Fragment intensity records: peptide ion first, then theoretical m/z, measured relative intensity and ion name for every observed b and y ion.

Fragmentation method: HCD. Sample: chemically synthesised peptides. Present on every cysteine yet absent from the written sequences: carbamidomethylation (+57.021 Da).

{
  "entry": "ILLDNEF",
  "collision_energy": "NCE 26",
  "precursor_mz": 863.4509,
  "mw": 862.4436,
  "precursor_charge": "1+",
  "mz_array": [227.175, 295.129, 340.259, 409.172, 455.286, 524.199, 569.329, 637.283, 698.372, 750.367],
  "intensity_array": [100, 17, 27, 30, 36, 16, 29, 51, 87, 8],
  "ann": ["b2", "y2", "b3", "y3", "b4", "y4", "b5", "y5", "b6", "y6"]
}

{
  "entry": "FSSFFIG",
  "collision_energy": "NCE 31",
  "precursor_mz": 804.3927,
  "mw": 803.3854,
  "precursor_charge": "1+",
  "mz_array": [189.123, 235.108, 322.140, 469.208, 616.277],
  "intensity_array": [22, 100, 92, 70, 40],
  "ann": ["y2", "b2", "b3", "b4", "b5"]
}

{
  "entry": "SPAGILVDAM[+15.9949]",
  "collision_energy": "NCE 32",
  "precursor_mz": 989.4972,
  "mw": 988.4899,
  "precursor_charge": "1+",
  "mz_array": [166.053, 185.092, 237.090, 256.129, 313.151, 352.117, 426.235, 451.186, 539.319, 564.270, 638.387, 734.375, 753.414, 824.451, 902.465],
  "intensity_array": [22, 8, 19, 12, 67, 19, 100, 12, 74, 15, 28, 2, 19, 7, 2],
  "ann": ["y1", "b2", "y2", "b3", "b4", "y3", "b5", "y4", "b6", "y5", "b7", "y7", "b8", "b9", "y9"]
}

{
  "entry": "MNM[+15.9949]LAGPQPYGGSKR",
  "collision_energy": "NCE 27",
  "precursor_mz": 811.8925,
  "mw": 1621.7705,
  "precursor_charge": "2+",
  "mz_array": [175.119, 246.091, 390.246, 393.126, 447.267, 504.289, 506.210, 523.773, 559.291, 577.247, 615.833, 634.269, 689.351, 746.372, 764.405, 859.380, 989.516, 1046.538, 1117.575, 1230.659],
  "intensity_array": [14, 13, 2, 37, 4, 12, 17, 2, 2, 19, 5, 7, 21, 10, 51, 8, 50, 100, 57, 15],
  "ann": ["y1", "b2", "y3", "b3", "y4", "y5", "b4", "y10^2", "y11^2", "b5", "y12^2", "b6", "y13^2", "y14^2", "y7", "b8", "y9", "y10", "y11", "y12"]
}

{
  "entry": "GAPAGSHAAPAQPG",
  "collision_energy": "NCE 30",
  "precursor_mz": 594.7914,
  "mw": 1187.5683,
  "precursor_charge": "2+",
  "mz_array": [173.092, 226.119, 297.156, 409.201, 444.720, 469.241, 508.749, 578.268, 649.305, 720.342, 817.395, 888.432, 1016.491],
  "intensity_array": [100, 1, 10, 2, 11, 3, 3, 2, 7, 27, 1, 17, 44],
  "ann": ["y2", "b3", "b4", "b10^2", "b11^2", "y5", "b12^2", "b7", "b8", "b9", "b10", "b11", "b12"]
}

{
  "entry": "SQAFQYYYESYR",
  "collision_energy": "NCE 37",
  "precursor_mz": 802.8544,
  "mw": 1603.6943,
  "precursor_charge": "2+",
  "mz_array": [175.119, 216.098, 287.135, 338.182, 425.214, 434.203, 554.257, 717.320, 880.384, 1043.447, 1171.505, 1318.574, 1389.611],
  "intensity_array": [20, 100, 50, 6, 25, 2, 11, 22, 32, 42, 26, 20, 20],
  "ann": ["y1", "b2", "b3", "y2", "y3", "b4", "y4", "y5", "y6", "y7", "y8", "y9", "y10"]
}

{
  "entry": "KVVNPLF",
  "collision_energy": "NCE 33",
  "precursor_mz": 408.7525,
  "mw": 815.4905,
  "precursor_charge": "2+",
  "mz_array": [166.086, 221.145, 228.171, 279.170, 327.239, 376.223, 441.282, 538.335, 651.419],
  "intensity_array": [39, 1, 3, 3, 7, 3, 100, 29, 6],
  "ann": ["y1", "b4^2", "b2", "y2", "b3", "y3", "b4", "b5", "b6"]
}

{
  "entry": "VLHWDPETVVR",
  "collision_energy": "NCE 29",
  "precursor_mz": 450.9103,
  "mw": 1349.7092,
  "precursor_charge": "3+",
  "mz_array": [175.119, 187.132, 213.160, 237.655, 274.187, 326.166, 350.219, 350.703, 373.256, 374.692, 474.303, 489.738, 536.298, 569.786, 603.346, 626.328, 651.325, 700.399, 748.378, 815.426, 877.420, 1001.505],
  "intensity_array": [15, 2, 2, 3, 26, 14, 22, 12, 32, 10, 100, 2, 5, 2, 14, 1, 61, 9, 9, 1, 7, 1],
  "ann": ["y1", "y3^2", "b2", "y4^2", "y2", "b5^2", "b3", "y6^2", "y3", "b6^2", "y4", "b8^2", "b4", "y9^2", "y5", "y10^2", "b5", "y6", "b6", "y7", "b7", "y8"]
}

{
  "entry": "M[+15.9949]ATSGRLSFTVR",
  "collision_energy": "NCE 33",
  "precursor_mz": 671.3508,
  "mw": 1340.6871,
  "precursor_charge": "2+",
  "mz_array": [175.119, 219.080, 274.187, 320.127, 375.235, 468.275, 511.791, 522.303, 534.761, 562.315, 597.833, 609.336, 620.282, 722.420, 820.398, 967.467, 1068.514, 1167.583],
  "intensity_array": [100, 21, 11, 6, 5, 8, 12, 7, 4, 6, 19, 24, 4, 28, 3, 5, 5, 8],
  "ann": ["y1", "b2", "y2", "b3", "y3", "y8^2", "y9^2", "y4", "b10^2", "y10^2", "y11^2", "y5", "b6", "y6", "b8", "b9", "b10", "b11"]
}